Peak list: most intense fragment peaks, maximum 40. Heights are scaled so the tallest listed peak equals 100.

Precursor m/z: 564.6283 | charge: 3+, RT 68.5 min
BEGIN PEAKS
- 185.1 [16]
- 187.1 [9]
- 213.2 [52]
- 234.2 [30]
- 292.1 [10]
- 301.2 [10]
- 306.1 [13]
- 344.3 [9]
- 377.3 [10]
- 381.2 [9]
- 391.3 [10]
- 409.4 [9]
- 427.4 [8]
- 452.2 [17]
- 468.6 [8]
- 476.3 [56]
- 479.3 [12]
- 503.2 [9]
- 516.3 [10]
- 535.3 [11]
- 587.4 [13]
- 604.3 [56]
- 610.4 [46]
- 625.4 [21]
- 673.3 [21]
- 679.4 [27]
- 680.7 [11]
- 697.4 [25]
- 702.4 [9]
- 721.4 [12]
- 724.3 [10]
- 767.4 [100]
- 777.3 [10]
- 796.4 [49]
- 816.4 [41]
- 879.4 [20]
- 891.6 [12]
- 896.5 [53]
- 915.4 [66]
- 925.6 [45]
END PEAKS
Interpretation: DGKPVISVEYQNQSK
Probability: 0.99
Competing matches: none found
Modifications: none; Calculated monoisotopic mass: 1690.8526 Da; Precursor mass error: +6.2 ppm; Explained intensity: 56%; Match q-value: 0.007; Organism: Leishmania donovani
Assigned peaks:
- 767.4: y6
- 476.3: y4
- 604.3: y5
- 896.5: y7
- 796.4: b8
- 610.4: b6
- 925.6: b9
- 234.2: y2
- 679.4: b7-H2O
- 697.4: b7
- 879.4: y7-NH3
- 479.3: b5-H2O
- 301.2: b3
- 381.2: b4-NH3
- 344.3: y3-H2O

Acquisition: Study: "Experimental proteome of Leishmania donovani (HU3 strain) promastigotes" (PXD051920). Material from Leishmania donovani was analysed. The protease here was trypsin. Recorded on LTQ Orbitrap Velos. The fragment scans are low resolution (about ±0.5 m/z).